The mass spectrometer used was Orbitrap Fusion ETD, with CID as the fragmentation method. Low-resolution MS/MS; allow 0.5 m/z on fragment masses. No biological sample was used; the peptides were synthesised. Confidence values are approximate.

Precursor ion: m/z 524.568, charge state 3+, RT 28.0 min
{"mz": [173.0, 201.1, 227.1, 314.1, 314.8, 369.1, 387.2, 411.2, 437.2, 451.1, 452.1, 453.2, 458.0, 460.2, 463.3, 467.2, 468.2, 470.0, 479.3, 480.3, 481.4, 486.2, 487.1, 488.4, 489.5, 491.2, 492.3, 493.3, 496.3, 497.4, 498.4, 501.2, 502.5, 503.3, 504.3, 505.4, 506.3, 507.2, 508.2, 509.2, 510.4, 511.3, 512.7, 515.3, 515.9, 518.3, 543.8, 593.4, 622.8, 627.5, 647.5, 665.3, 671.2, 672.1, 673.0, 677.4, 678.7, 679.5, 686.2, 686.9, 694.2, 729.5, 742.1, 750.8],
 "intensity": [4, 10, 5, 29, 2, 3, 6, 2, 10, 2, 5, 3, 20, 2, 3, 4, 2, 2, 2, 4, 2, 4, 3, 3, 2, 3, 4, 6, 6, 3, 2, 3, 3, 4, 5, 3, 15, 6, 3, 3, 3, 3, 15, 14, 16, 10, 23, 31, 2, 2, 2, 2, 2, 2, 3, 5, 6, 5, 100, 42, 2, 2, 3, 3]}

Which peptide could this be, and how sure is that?
1. AEWVTNEAGFSHSH [99%]

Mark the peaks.
- y12(2+), 686.2
- y11(2+), 593.4
- y10(2+), 543.8
- y12(3+), 458.0
- b2, 201.1
- b3, 387.2
- b4, 486.2
- y4, 467.2
- y6, 671.2

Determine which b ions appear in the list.
b2, b3 and b4.

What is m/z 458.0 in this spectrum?
The ion observed at m/z 458.0 is y12(3+). It represents the last 12 residues (WVTNEAGFSHSH), charge 3+.